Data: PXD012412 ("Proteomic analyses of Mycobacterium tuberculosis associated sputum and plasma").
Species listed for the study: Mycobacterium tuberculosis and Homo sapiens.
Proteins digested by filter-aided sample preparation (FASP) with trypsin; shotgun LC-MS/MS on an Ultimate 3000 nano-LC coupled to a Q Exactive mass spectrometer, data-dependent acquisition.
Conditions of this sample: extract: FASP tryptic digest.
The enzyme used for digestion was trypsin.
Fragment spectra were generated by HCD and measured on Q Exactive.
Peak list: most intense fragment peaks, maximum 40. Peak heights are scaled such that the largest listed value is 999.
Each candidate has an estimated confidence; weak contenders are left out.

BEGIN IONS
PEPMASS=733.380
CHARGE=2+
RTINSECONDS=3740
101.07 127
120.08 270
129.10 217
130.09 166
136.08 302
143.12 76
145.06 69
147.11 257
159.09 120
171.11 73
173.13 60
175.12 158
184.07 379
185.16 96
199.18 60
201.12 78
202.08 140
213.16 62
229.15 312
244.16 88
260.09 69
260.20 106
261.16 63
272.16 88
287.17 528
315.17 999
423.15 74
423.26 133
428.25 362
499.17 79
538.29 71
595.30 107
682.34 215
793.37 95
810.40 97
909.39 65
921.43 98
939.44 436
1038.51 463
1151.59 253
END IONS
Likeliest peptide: [Carbamyl]-TGLLVEQSGDYIK (prob. 90%)
Modified residues: carbamylation on the N-terminus
Elemental formula: C64H104N16O23
Calculated mass: 1464.7460 Da
Matched intensity: 81%
Bond coverage: 12 of 12
Taxon: Homo sapiens
Neutral mass: 1464.745 Da
Fragment annotation: 147.11 is y1; 260.20 is y2; 423.26 is y3; 538.29 is y4; 595.30 is y5; 682.34 is y6; 810.40 is y7; 939.44 is y8; 1038.51 is y9; 1151.59 is y10; 145.06 is b1; 202.08 is b2; 315.17 is b3; 428.25 is b4; 129.10 is y1-H2O; 130.09 is y1-NH3; 793.37 is y7-NH3; 921.43 is y8-H2O; 184.07 is b2-H2O; 287.17 is a3; 143.12 is internal GL-CO; 171.11 is internal GL; 185.16 is internal LV-CO; 213.16 is internal LV; 260.09 is internal SGD; 423.15 is internal SGDY; 101.07 is immonium Q; 136.08 is immonium Y